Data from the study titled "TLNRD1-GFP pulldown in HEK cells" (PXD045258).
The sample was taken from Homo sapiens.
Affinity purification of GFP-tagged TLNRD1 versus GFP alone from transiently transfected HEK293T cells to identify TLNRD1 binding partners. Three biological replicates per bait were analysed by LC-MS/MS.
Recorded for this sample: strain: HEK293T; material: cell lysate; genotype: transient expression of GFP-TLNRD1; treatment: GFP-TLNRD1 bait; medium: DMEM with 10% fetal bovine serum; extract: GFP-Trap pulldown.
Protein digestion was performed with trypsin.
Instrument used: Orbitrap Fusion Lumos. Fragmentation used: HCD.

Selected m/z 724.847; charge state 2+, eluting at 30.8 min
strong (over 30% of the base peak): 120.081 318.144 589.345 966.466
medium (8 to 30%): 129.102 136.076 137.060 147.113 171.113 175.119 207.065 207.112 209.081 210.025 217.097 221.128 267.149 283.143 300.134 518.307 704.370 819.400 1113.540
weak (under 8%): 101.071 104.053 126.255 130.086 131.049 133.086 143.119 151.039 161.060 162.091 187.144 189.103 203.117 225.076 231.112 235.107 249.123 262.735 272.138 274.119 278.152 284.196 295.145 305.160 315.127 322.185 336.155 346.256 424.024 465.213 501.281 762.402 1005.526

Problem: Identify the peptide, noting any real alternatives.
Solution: FSTFFDDAPVFR (0.99)

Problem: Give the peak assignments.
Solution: 120.081 is F immonium; 175.119 is y1; 207.112 is a2; 217.097 is b2-H2O; 221.128 is TF-CO internal; 231.112 is TF-H2O internal; 235.107 is b2; 249.123 is TF internal; 267.149 is FF-CO internal; 295.145 is FF internal; 305.160 is y2-NH3; 318.144 is b3-H2O; 322.185 is y2; 336.155 is b3; 465.213 is b4-H2O; 501.281 is y4-NH3; 518.307 is y4; 589.345 is y5; 704.370 is y6; 819.400 is y7; 966.466 is y8; 1113.540 is y9

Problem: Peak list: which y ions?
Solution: y1, y2, y4, y5, y6, y7, y8 and y9.

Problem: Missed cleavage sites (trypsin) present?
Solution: No missed cleavages.